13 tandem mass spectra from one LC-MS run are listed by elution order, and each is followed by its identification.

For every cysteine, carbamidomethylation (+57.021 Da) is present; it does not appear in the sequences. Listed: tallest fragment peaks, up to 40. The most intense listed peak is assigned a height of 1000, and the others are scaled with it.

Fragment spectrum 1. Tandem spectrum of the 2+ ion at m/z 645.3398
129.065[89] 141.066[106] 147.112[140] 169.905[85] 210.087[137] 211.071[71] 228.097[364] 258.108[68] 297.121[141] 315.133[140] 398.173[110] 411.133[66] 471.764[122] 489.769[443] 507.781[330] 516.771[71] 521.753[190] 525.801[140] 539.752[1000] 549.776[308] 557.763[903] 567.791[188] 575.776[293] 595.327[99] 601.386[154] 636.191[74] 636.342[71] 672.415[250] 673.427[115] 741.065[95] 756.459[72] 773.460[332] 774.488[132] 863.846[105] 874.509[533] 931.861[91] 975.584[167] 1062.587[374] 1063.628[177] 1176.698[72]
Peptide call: [+42.0106]-ANSTTTAGRQLK
Chance of being right: 0.99
Interpreted peaks:
129.065[89][?] 141.066[106][?] 147.112[140][y1] 169.905[85][?] 210.087[137][b2-H2O] 211.071[71][b2-NH3] 228.097[364][b2] 258.108[68][?] 297.121[141][b3-H2O] 315.133[140][b3] 398.173[110][?] 411.133[66][?] 471.764[122][?] 489.769[443][?] 507.781[330][?] 516.771[71][?] 521.753[190][?] 525.801[140][?] 539.752[1000][?] 549.776[308][?] 557.763[903][?] 567.791[188][?] 575.776[293][?] 595.327[99][?] 601.386[154][?] 636.191[74][?] 636.342[71][precursor-H2O^2] 672.415[250][y6] 673.427[115][?] 741.065[95][?] 756.459[72][?] 773.460[332][y7] 774.488[132][?] 863.846[105][?] 874.509[533][y8] 931.861[91][?] 975.584[167][?] 1062.587[374][y10] 1063.628[177][?] 1176.698[72][?]

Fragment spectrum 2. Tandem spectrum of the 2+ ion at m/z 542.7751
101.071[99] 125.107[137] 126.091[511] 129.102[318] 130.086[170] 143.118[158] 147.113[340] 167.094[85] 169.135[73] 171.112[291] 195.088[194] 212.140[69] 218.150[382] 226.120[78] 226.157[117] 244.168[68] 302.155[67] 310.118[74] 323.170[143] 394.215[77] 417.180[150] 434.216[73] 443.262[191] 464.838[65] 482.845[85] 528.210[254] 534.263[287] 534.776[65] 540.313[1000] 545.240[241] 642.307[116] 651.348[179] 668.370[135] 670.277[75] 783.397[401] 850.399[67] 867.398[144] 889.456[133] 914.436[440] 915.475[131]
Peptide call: [+42.0106]-KMDQPPQAK
Chance of being right: 0.99
Interpreted peaks:
101.071[99][Q immonium] 125.107[137][?] 126.091[511][?] 129.102[318][y1-H2O] 130.086[170][y1-NH3] 143.118[158][a1] 147.113[340][y1] 167.094[85][?] 169.135[73][?] 171.112[291][b1] 195.088[194][?] 212.140[69][?] 218.150[382][y2] 226.120[78][int QP] 226.157[117][?] 244.168[68][?] 302.155[67][b2] 310.118[74][?] 323.170[143][int QPP] 394.215[77][?] 417.180[150][b3] 434.216[73][?] 443.262[191][y4] 464.838[65][?] 482.845[85][?] 528.210[254][b4-NH3] 534.263[287][precursor-NH3^2] 534.776[65][?] 540.313[1000][y5] 545.240[241][b4] 642.307[116][?] 651.348[179][y6-NH3] 668.370[135][y6] 670.277[75][?] 783.397[401][y7] 850.399[67][?] 867.398[144][b7] 889.456[133][?] 914.436[440][y8] 915.475[131][?]

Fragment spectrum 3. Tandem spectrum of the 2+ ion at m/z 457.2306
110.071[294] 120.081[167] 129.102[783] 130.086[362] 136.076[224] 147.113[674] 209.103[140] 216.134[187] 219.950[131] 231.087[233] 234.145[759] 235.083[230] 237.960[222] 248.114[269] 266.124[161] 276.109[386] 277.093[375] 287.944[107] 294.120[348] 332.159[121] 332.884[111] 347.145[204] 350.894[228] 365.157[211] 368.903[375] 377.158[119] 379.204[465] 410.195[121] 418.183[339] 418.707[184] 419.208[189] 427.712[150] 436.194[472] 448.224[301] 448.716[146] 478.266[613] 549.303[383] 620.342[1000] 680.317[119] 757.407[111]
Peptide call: [+42.0106]-NHAAPFSK
Chance of being right: 0.99
Interpreted peaks:
110.071[294][H immonium] 120.081[167][F immonium] 129.102[783][y1-H2O] 130.086[362][y1-NH3] 136.076[224][?] 147.113[674][y1] 209.103[140][int HA] 216.134[187][y2-H2O] 219.950[131][?] 231.087[233][?] 234.145[759][y2] 235.083[230][?] 237.960[222][?] 248.114[269][?] 266.124[161][a2] 276.109[386][b2-H2O] 277.093[375][b2-NH3] 287.944[107][?] 294.120[348][b2] 332.159[121][int PFS] 332.884[111][?] 347.145[204][b3-H2O] 350.894[228][?] 365.157[211][b3] 368.903[375][?] 377.158[119][?] 379.204[465][y7^2] 410.195[121][?] 418.183[339][b4-H2O] 418.707[184][?] 419.208[189][?] 427.712[150][?] 436.194[472][b4] 448.224[301][precursor-H2O^2] 448.716[146][precursor-NH3^2] 478.266[613][y4] 549.303[383][y5] 620.342[1000][y6] 680.317[119][b6] 757.407[111][y7]

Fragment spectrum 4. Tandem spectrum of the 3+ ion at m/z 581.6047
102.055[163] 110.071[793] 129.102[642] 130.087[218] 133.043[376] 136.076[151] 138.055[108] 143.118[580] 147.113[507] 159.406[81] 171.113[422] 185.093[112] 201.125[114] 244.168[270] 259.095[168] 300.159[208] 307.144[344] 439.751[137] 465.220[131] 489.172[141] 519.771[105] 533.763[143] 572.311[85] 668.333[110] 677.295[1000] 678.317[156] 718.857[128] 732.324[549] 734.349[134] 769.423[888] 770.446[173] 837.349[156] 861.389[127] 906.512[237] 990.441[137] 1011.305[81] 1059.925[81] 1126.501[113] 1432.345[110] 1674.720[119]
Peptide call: [+42.0106]-LGRTIADHCPDSACK
Chance of being right: 0.90
Interpreted peaks:
102.055[163][?] 110.071[793][H immonium] 129.102[642][y1-H2O] 130.087[218][y1-NH3] 133.043[376][C(cam) immonium] 136.076[151][?] 138.055[108][?] 143.118[580][?] 147.113[507][y1] 159.406[81][?] 171.113[422][?] 185.093[112][?] 201.125[114][?] 244.168[270][?] 259.095[168][?] 300.159[208][?] 307.144[344][y2] 439.751[137][?] 465.220[131][y4] 489.172[141][?] 519.771[105][?] 533.763[143][b9^2] 572.311[85][?] 668.333[110][?] 677.295[1000][y6] 678.317[156][?] 718.857[128][?] 732.324[549][?] 734.349[134][?] 769.423[888][b7] 770.446[173][?] 837.349[156][?] 861.389[127][?] 906.512[237][?] 990.441[137][?] 1011.305[81][?] 1059.925[81][?] 1126.501[113][?] 1432.345[110][?] 1674.720[119][?]

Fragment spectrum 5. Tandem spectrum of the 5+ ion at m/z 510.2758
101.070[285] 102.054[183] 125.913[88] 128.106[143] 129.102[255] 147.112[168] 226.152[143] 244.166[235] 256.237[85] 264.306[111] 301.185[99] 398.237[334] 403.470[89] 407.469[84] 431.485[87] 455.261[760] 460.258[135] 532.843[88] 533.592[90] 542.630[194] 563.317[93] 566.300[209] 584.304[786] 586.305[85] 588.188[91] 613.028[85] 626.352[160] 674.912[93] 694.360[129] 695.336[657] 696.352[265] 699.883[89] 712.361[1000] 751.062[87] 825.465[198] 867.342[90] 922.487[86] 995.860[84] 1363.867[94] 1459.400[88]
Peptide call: DGRVRVYRPRSGPEPLQEGPGPK
Chance of being right: 0.90
Interpreted peaks:
101.070[285][Q immonium] 102.054[183][E immonium] 125.913[88][?] 128.106[143][?] 129.102[255][y1-H2O] 147.112[168][y1] 226.152[143][y2-H2O] 244.166[235][y2] 256.237[85][?] 264.306[111][?] 301.185[99][y3] 398.237[334][y4] 403.470[89][?] 407.469[84][?] 431.485[87][?] 455.261[760][y5] 460.258[135][?] 532.843[88][?] 533.592[90][?] 542.630[194][b14^3] 563.317[93][?] 566.300[209][y6-H2O] 584.304[786][y6] 586.305[85][?] 588.188[91][?] 613.028[85][?] 626.352[160][?] 674.912[93][?] 694.360[129][y7-H2O] 695.336[657][y7-NH3] 696.352[265][?] 699.883[89][?] 712.361[1000][y7] 751.062[87][?] 825.465[198][?] 867.342[90][?] 922.487[86][y9] 995.860[84][?] 1363.867[94][?] 1459.400[88][?]

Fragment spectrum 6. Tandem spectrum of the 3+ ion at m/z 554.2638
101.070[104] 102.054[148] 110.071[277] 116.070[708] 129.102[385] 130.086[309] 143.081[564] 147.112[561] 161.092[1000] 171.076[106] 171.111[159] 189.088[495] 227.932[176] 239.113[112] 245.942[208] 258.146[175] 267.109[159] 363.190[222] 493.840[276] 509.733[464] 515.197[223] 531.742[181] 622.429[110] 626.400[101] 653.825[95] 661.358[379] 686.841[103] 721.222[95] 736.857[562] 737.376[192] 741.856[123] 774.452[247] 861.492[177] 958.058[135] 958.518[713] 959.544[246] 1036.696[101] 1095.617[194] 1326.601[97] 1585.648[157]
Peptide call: STTM[+15.9949]EHPSLGQLSEK
Chance of being right: 0.90
Interpreted peaks:
101.070[104][Q immonium] 102.054[148][E immonium] 110.071[277][H immonium] 116.070[708][?] 129.102[385][y1-H2O] 130.086[309][y1-NH3] 143.081[564][?] 147.112[561][y1] 161.092[1000][a2] 171.076[106][b2-H2O] 171.111[159][?] 189.088[495][b2] 227.932[176][?] 239.113[112][int EH-CO] 245.942[208][?] 258.146[175][y2-H2O] 267.109[159][int EH] 363.190[222][y3] 493.840[276][?] 509.733[464][?] 515.197[223][int TM[+15.9949]EH] 531.742[181][?] 622.429[110][?] 626.400[101][?] 653.825[95][?] 661.358[379][y6] 686.841[103][?] 721.222[95][?] 736.857[562][y13^2] 737.376[192][?] 741.856[123][?] 774.452[247][?] 861.492[177][?] 958.058[135][?] 958.518[713][y9] 959.544[246][?] 1036.696[101][?] 1095.617[194][?] 1326.601[97][?] 1585.648[157][?]

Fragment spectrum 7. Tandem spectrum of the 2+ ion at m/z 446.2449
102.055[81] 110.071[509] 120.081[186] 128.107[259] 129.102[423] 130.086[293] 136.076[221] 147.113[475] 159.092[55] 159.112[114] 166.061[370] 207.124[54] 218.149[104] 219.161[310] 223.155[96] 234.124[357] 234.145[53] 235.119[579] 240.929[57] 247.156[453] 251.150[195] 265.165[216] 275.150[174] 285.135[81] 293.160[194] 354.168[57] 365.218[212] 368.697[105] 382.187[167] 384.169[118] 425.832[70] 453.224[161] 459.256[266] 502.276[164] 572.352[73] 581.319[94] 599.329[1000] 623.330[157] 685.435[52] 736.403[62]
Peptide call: [+42.0106]-LHPHFAK
Chance of being right: 0.99
Interpreted peaks:
102.055[81][?] 110.071[509][H immonium] 120.081[186][F immonium] 128.107[259][a1] 129.102[423][y1-H2O] 130.086[293][y1-NH3] 136.076[221][?] 147.113[475][y1] 159.092[55][?] 159.112[114][?] 166.061[370][?] 207.124[54][int HP-CO] 218.149[104][y2] 219.161[310][?] 223.155[96][?] 234.124[357][?] 234.145[53][?] 235.119[579][int HP] 240.929[57][?] 247.156[453][?] 251.150[195][?] 265.165[216][a2] 275.150[174][b2-H2O] 285.135[81][int HF] 293.160[194][b2] 354.168[57][?] 365.218[212][y3] 368.697[105][y6^2] 382.187[167][int PHF] 384.169[118][?] 425.832[70][?] 453.224[161][int PHFA] 459.256[266][?] 502.276[164][y4] 572.352[73][?] 581.319[94][?] 599.329[1000][y5] 623.330[157][?] 685.435[52][?] 736.403[62][?]

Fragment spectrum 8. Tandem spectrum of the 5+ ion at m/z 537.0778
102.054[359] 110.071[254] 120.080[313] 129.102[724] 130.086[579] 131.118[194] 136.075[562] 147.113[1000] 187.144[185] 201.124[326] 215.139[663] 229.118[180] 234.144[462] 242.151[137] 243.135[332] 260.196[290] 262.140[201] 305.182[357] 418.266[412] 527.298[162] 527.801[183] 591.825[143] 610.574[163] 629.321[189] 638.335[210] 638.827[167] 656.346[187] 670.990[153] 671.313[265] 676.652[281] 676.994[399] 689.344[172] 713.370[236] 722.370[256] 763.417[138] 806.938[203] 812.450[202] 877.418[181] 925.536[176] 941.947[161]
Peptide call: LEELQRHYSTLEEQRDHVIASK
Chance of being right: 0.99
Interpreted peaks:
102.054[359][E immonium] 110.071[254][H immonium] 120.080[313][?] 129.102[724][y1-H2O] 130.086[579][y1-NH3] 131.118[194][?] 136.075[562][Y immonium] 147.113[1000][y1] 187.144[185][?] 201.124[326][y4-NH3^2] 215.139[663][a2] 229.118[180][?] 234.144[462][y2] 242.151[137][int LQ] 243.135[332][b2] 260.196[290][?] 262.140[201][?] 305.182[357][y3] 418.266[412][y4] 527.298[162][y9^2] 527.801[183][y9^2+i] 591.825[143][y10^2] 610.574[163][?] 629.321[189][b10^2] 638.335[210][b15^3] 638.827[167][?] 656.346[187][y11^2] 670.990[153][?] 671.313[265][?] 676.652[281][b16^3] 676.994[399][?] 689.344[172][?] 713.370[236][?] 722.370[256][?] 763.417[138][y13^2] 806.938[203][y14^2] 812.450[202][?] 877.418[181][?] 925.536[176][y8] 941.947[161][?]

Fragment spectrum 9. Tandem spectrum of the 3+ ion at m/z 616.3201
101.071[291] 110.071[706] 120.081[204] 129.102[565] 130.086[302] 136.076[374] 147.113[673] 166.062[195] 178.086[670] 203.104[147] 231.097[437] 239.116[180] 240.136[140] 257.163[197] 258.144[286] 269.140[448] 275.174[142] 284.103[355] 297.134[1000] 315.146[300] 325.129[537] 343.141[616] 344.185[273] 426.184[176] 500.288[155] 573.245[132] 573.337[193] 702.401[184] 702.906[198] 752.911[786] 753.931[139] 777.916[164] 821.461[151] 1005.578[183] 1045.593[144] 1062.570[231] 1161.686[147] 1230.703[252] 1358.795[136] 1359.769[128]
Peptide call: [+42.0106]-YHTEIVFARTSPQQK
Chance of being right: 0.90
Interpreted peaks:
101.071[291][Q immonium] 110.071[706][H immonium] 120.081[204][F immonium] 129.102[565][y1-H2O] 130.086[302][y1-NH3] 136.076[374][Y immonium] 147.113[673][y1] 166.062[195][?] 178.086[670][a1] 203.104[147][int TE-CO] 231.097[437][int TE] 239.116[180][int HT] 240.136[140][?] 257.163[197][y2-H2O] 258.144[286][y2-NH3] 269.140[448][?] 275.174[142][y2] 284.103[355][?] 297.134[1000][?] 315.146[300][a2] 325.129[537][b2-H2O] 343.141[616][b2] 344.185[273][int TEI] 426.184[176][b3-H2O] 500.288[155][y4] 573.245[132][?] 573.337[193][?] 702.401[184][?] 702.906[198][?] 752.911[786][y13^2] 753.931[139][?] 777.916[164][?] 821.461[151][?] 1005.578[183][?] 1045.593[144][?] 1062.570[231][y9] 1161.686[147][?] 1230.703[252][?] 1358.795[136][?] 1359.769[128][?]

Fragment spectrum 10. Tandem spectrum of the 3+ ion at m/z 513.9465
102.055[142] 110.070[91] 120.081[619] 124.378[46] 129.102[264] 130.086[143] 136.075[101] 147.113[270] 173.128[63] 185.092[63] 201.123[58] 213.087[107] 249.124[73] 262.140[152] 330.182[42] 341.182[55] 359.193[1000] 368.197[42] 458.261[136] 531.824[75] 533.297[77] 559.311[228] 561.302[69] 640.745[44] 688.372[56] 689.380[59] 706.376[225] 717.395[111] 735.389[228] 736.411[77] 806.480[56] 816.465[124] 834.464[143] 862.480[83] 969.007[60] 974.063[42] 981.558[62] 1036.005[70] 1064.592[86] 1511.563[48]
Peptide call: EGHRVVGVFTVPDK
Chance of being right: 0.99
Interpreted peaks:
102.055[142][a1] 110.070[91][H immonium] 120.081[619][F immonium] 124.378[46][?] 129.102[264][y1-H2O] 130.086[143][y1-NH3] 136.075[101][?] 147.113[270][y1] 173.128[63][int TV-CO] 185.092[63][int PD-CO] 201.123[58][int TV] 213.087[107][int PD] 249.124[73][int FT] 262.140[152][y2] 330.182[42][?] 341.182[55][y3-H2O] 359.193[1000][y3] 368.197[42][b7^2] 458.261[136][y4] 531.824[75][?] 533.297[77][?] 559.311[228][y5] 561.302[69][?] 640.745[44][?] 688.372[56][y6-H2O] 689.380[59][?] 706.376[225][y6] 717.395[111][?] 735.389[228][b7] 736.411[77][?] 806.480[56][?] 816.465[124][?] 834.464[143][b8] 862.480[83][?] 969.007[60][?] 974.063[42][?] 981.558[62][?] 1036.005[70][?] 1064.592[86][?] 1511.563[48][?]

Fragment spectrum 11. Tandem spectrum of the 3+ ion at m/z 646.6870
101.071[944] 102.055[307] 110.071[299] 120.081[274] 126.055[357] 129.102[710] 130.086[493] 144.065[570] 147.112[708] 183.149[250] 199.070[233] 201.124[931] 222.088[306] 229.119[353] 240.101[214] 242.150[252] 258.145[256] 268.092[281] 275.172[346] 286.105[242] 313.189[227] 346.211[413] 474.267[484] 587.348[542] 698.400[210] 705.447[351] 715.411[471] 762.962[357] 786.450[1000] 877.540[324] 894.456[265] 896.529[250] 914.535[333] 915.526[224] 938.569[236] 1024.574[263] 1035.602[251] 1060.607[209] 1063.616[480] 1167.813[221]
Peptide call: [+42.0106]-ENQDIRLLQAQLQAQK
Chance of being right: 0.99
Interpreted peaks:
101.071[944][Q immonium] 102.055[307][E immonium] 110.071[299][?] 120.081[274][?] 126.055[357][?] 129.102[710][y1-H2O] 130.086[493][y1-NH3] 144.065[570][a1] 147.112[708][y1] 183.149[250][?] 199.070[233][?] 201.124[931][?] 222.088[306][?] 229.119[353][?] 240.101[214][?] 242.150[252][?] 258.145[256][y2-NH3] 268.092[281][b2-H2O] 275.172[346][y2] 286.105[242][b2] 313.189[227][int LQA] 346.211[413][y3] 474.267[484][y4] 587.348[542][y5] 698.400[210][?] 705.447[351][?] 715.411[471][y6] 762.962[357][?] 786.450[1000][y7] 877.540[324][?] 894.456[265][?] 896.529[250][?] 914.535[333][?] 915.526[224][?] 938.569[236][?] 1024.574[263][?] 1035.602[251][?] 1060.607[209][?] 1063.616[480][?] 1167.813[221][?]

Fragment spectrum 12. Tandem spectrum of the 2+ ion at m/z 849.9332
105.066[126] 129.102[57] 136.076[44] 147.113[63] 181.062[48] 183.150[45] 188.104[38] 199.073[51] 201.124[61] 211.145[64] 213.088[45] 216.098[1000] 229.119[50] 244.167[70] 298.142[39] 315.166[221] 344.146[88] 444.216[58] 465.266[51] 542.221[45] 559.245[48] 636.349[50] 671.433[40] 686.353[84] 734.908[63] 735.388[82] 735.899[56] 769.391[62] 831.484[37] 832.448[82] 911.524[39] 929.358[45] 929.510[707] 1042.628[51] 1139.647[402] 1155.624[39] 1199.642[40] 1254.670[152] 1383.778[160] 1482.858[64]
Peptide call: SQVEDPLPPVFSGTPK at M+1
Chance of being right: 0.90
Interpreted peaks:
105.066[126][?] 129.102[57][y1-H2O] 136.076[44][?] 147.113[63][y1] 181.062[48][?] 183.150[45][int PL-CO] 188.104[38][a2] 199.073[51][b2-NH3] 201.124[61][int VE-CO] 211.145[64][int PL] 213.088[45][int DP] 216.098[1000][b2] 229.119[50][int VE] 244.167[70][y2] 298.142[39][b3-NH3] 315.166[221][b3] 344.146[88][int VED] 444.216[58][b4] 465.266[51][y9^2] 542.221[45][?] 559.245[48][b5] 636.349[50][?] 671.433[40][?] 686.353[84][?] 734.908[63][?] 735.388[82][?] 735.899[56][?] 769.391[62][?] 831.484[37][?] 832.448[82][y8] 911.524[39][?] 929.358[45][?] 929.510[707][y9] 1042.628[51][?] 1139.647[402][y11] 1155.624[39][?] 1199.642[40][?] 1254.670[152][y12] 1383.778[160][?] 1482.858[64][?]

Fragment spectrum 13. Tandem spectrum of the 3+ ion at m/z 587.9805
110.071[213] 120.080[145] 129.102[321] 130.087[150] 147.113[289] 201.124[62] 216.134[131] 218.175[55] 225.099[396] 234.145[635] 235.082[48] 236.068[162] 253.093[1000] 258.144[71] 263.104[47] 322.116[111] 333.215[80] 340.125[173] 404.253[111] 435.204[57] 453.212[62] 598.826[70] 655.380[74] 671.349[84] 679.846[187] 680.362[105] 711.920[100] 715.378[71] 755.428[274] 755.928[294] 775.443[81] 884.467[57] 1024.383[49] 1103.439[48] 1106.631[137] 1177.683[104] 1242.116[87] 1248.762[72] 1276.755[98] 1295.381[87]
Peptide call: DHSLLGRVFAFDAVSK
Chance of being right: 0.99
Interpreted peaks:
110.071[213][H immonium] 120.080[145][F immonium] 129.102[321][y1-H2O] 130.087[150][y1-NH3] 147.113[289][y1] 201.124[62][int SL] 216.134[131][y2-H2O] 218.175[55][?] 225.099[396][a2] 234.145[635][y2] 235.082[48][b2-H2O] 236.068[162][?] 253.093[1000][b2] 258.144[71][int AVS] 263.104[47][int FD] 322.116[111][b3-H2O] 333.215[80][y3] 340.125[173][b3] 404.253[111][y4] 435.204[57][b4-H2O] 453.212[62][b4] 598.826[70][y11^2] 655.380[74][?] 671.349[84][?] 679.846[187][b12^2] 680.362[105][?] 711.920[100][y13^2] 715.378[71][b13^2] 755.428[274][y14^2] 755.928[294][y14^2+i] 775.443[81][?] 884.467[57][y8] 1024.383[49][?] 1103.439[48][?] 1106.631[137][?] 1177.683[104][?] 1242.116[87][?] 1248.762[72][?] 1276.755[98][?] 1295.381[87][?]

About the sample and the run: The sample derives from Homo sapiens. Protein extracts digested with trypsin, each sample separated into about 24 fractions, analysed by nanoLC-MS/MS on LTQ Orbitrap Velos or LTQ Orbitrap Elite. Protein digestion was performed with trypsin. Fragmentation was carried out by HCD.